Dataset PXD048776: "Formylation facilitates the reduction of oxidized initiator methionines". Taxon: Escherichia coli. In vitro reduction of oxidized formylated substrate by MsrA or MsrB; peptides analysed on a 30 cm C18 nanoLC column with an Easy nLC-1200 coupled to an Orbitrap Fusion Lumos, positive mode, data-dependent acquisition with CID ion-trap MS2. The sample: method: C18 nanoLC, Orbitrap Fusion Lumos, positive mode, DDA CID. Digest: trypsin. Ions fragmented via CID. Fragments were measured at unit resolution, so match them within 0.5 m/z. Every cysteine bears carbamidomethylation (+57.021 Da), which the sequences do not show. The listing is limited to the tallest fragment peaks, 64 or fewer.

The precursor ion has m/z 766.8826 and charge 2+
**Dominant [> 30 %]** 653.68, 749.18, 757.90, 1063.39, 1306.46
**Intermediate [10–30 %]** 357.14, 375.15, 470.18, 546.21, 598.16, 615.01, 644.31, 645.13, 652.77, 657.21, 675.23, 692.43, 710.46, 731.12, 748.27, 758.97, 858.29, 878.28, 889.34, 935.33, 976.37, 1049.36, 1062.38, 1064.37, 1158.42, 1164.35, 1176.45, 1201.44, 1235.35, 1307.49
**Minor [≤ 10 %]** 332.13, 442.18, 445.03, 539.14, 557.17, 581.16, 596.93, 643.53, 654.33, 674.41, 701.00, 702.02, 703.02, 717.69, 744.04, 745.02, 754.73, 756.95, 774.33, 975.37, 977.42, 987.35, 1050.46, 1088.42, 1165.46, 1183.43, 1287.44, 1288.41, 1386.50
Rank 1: IIAADNGDAW[+31.9898]VEVK [very likely]
Molecular formula: C67H105N17O24
Theoretical neutral mass: 1531.7518 Da
Backbone bonds with an ion: 10 of 13
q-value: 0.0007
Protein: Chaperone protein DnaK (dnaK, P0A6Z0)
Species: Escherichia coli
Peak labels: precursor-H2O²⁺ (757.90) | y12 (1306.46) | y12²⁺ (653.68) | y10 (1164.35) | y8 (935.33) | y11 (1235.35) | y9 (1049.36) | y5-NH3 (675.23) | y3-H2O (357.14) | y12 M+1 (1307.49) | b11 (1158.42) | y3 (375.15) | y13²⁺ (710.46) | y7 (878.28) | b6 (598.16) | b13 (1386.50) | y10 M+1 (1165.46) | b6-NH3 (581.16) | y9 M+1 (1050.46) | b12 (1287.44)